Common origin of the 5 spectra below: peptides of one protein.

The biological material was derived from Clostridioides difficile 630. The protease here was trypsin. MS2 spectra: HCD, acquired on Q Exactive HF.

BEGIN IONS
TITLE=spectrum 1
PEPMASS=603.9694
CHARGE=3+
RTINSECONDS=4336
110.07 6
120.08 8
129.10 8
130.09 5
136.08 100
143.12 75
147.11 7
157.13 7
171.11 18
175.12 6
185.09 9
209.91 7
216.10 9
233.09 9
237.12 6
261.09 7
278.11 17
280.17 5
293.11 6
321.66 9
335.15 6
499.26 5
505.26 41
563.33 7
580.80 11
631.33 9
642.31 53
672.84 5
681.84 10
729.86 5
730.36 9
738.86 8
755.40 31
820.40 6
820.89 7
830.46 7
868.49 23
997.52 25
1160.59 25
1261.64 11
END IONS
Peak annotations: 175.12 is y1 +R; 335.15 is y2 +C(+57.02); 505.26 is y4 +GL; 642.31 is y5 +H; 321.66 is y5^2; 755.40 is y6 +L; 868.49 is y7 +L; 997.52 is y8 +E; 499.26 is y8^2; 1160.59 is y9 +Y; 580.80 is y9^2; 1261.64 is y10 +T; 631.33 is y10^2; 738.86 is y12^2 +NT; 820.40 is y13^2 +Y; 171.11 is b2 +AV; 681.84 is b12^2; 730.36 is y12-NH3^2; 672.84 is b12-H2O^2; 729.86 is b13-NH3^2; 143.12 is a2; 216.10 is int. NT; 278.11 is int. YN; 293.11 is int. YE; 110.07 is imm(H); 136.08 is imm(Y)
Best match: AVYNTTYELLHGLC(+57.02)R
Est. probability: 99%

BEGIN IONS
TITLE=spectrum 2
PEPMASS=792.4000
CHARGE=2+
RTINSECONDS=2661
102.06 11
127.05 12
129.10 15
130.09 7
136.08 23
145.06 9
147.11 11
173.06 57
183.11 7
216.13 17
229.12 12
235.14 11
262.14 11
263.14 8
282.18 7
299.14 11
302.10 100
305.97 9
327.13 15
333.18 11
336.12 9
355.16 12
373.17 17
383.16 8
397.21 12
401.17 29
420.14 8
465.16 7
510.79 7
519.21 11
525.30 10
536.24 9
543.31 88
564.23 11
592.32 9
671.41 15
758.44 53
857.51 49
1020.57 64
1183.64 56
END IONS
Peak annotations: 147.11 is y1 +K; 262.14 is y2 +D; 333.18 is y3 +A; 543.31 is y5 +PL; 671.41 is y6 +K; 758.44 is y7 +S; 857.51 is y8 +V; 1020.57 is y9 +Y; 510.79 is y9^2; 1183.64 is y10 +Y; 592.32 is y10^2; 173.06 is b2 +GD; 302.10 is b3 +E; 401.17 is b4 +V; 564.23 is b5 +Y; 129.10 is y1-H2O; 130.09 is y1-NH3; 525.30 is y5-H2O; 383.16 is b4-H2O; 145.06 is a2; 373.17 is a4; 536.24 is a5; 216.13 is int. SK; 229.12 is int. EV; 235.14 is int. VY-CO; 263.14 is int. VY; 282.18 is int. PLA; 299.14 is int. YY-CO; 327.13 is int. YY; 397.21 is int. PLAD; 102.06 is imm(E); 136.08 is imm(Y)
Best match: GDEVYYVSKPLADK
Est. probability: 99%

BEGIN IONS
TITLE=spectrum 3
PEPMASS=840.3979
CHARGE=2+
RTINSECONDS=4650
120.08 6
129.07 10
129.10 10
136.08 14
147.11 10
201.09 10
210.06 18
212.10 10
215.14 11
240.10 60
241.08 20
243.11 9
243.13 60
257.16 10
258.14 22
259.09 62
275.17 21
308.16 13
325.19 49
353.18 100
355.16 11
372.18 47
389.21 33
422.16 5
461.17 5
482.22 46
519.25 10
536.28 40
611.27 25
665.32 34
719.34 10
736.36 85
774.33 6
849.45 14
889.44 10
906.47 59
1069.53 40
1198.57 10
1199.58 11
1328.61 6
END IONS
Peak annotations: 147.11 is y1 +K; 275.17 is y2 +Q; 389.21 is y3 +N; 536.28 is y4 +F; 665.32 is y5 +E; 736.36 is y6 +A; 849.45 is y7 +I; 906.47 is y8 +G; 1069.53 is y9 +Y; 1198.57 is y10 +E; 240.10 is b2 +(-17.03)-QQ; 353.18 is b3 +I; 482.22 is b4 +E; 611.27 is b5 +E; 774.33 is b6 +Y; 129.10 is y1-H2O; 257.16 is y2-H2O; 258.14 is y2-NH3; 519.25 is y4-NH3; 719.34 is y6-NH3; 889.44 is y8-NH3; 212.10 is a2; 325.19 is a3; 201.09 is int. AE; 215.14 is int. IE-CO; 241.08 is int. EE-H2O; 243.11 is int. NQ; 243.13 is int. IE; 259.09 is int. EE; 372.18 is int. IEE; 422.16 is int. EEY; 120.08 is imm(F); 136.08 is imm(Y); 1199.58 is y10 13C
Best match: (-17.03)-QQIEEYGIAEFNQK
Est. probability: 99%

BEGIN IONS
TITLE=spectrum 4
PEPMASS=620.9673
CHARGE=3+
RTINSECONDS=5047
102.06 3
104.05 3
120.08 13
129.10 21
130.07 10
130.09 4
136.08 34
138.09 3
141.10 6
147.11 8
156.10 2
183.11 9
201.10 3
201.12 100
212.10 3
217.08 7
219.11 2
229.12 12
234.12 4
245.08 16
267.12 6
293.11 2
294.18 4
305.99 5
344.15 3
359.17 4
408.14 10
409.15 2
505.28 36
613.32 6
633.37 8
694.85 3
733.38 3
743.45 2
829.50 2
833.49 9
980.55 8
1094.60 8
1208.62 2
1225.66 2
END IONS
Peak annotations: 147.11 is y1 +K; 294.18 is y2 +F; 505.28 is y4 +PN; 633.37 is y5 +K; 833.49 is y7 +SL; 980.55 is y8 +F; 1094.60 is y9 +N; 1225.66 is y10 +M; 613.32 is y10^2; 694.85 is y11^2 +Y; 229.12 is b2 +DL; 344.15 is b3 +D; 129.10 is y1-H2O; 130.09 is y1-NH3; 1208.62 is y10-NH3; 201.12 is a2; 212.10 is int. PN; 217.08 is int. DE-CO; 245.08 is int. DE; 293.11 is int. EY; 359.17 is int. PNF; 408.14 is int. DEY; 409.15 is int. YMN; 102.06 is imm(E); 104.05 is imm(M); 120.08 is imm(F); 136.08 is imm(Y)
Best match: DLDEYMNFSLKPNFK
Est. probability: 99%

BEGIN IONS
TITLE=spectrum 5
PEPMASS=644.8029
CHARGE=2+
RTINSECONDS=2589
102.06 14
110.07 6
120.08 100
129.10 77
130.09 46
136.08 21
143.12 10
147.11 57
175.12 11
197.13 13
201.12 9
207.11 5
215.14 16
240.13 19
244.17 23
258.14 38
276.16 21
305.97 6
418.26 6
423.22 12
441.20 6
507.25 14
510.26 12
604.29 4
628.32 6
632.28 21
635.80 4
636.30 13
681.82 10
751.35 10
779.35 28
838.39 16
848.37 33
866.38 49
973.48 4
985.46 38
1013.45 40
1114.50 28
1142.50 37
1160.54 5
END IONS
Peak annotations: 147.11 is y1 +K; 276.16 is y2 +E; 423.22 is y3 +F; 510.26 is y4 +S; 632.28 is b5; 779.35 is b6 +F; 866.38 is b7 +S; 1013.45 is b8 +F; 1142.50 is b9 +E; 129.10 is y1-H2O; 130.09 is y1-NH3; 258.14 is y2-H2O; 848.37 is b7-H2O; 604.29 is a5; 751.35 is a6; 838.39 is a7; 985.46 is a8; 1114.50 is a9; 635.80 is precursor-H2O^2; 102.06 is imm(E); 120.08 is imm(F)
Best match: C(+57.02)RESVFSFEK
Est. probability: 99%

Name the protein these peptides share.
Isoleucine--tRNA ligase (ileS, Q182V2).

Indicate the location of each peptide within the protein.
QQIEEYGIAEFNQK (107-120), CRESVFSFEK (121-130), GDEVYYVSKPLADK (250-263), AVYNTTYELLHGLCR (740-754), DLDEYMNFSLKPNFK (857-871).

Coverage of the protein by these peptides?
Covered residues: 68/1035 (7%).